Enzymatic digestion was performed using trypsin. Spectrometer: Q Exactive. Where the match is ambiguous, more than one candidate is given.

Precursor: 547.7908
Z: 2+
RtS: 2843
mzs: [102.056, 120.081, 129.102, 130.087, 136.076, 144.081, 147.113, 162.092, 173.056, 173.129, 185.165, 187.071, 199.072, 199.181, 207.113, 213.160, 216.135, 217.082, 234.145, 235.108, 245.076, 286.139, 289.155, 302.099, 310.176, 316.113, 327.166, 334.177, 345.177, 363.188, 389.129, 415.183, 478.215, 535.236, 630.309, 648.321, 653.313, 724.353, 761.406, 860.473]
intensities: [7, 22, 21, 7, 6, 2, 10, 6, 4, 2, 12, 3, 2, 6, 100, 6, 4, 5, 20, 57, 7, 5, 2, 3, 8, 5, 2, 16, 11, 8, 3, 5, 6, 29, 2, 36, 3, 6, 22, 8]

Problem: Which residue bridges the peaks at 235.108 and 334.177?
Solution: The two peaks differ by 99.069; this matches valine (V), residue mass 99.068.

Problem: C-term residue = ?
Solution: Lysine, written K.

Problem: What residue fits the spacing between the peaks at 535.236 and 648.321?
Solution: The distance between the peaks is 113.085, which fits the residue mass of leucine or isoleucine (L/I), 113.084.

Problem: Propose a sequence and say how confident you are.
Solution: SFVIIGDESK [99%]

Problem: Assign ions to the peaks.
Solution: 102.056 -> E immonium; 120.081 -> F immonium; 129.102 -> y1-18; 130.087 -> y1-17; 147.113 -> y1; 173.056 -> internal-GD; 185.165 -> internal-VI-28; 199.072 -> internal-ES-18; 207.113 -> a2; 213.160 -> internal-VI; 216.135 -> y2-18; 217.082 -> internal-ES; 234.145 -> y2; 235.108 -> b2; 245.076 -> internal-DE; 286.139 -> internal-IGD; 302.099 -> internal-GDE; 334.177 -> b3; 345.177 -> y3-18; 363.188 -> y3; 389.129 -> internal-GDES; 415.183 -> internal-IGDE; 478.215 -> y4; 535.236 -> y5; 630.309 -> y6-18; 648.321 -> y6; 761.406 -> y7; 860.473 -> y8

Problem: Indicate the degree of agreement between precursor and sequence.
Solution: Error +1.4 ppm vs. calculated m/z 547.7900.

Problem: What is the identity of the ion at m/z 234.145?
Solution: Identity of m/z 234.145: y2 - the last 2 residues (SK), charge 1+.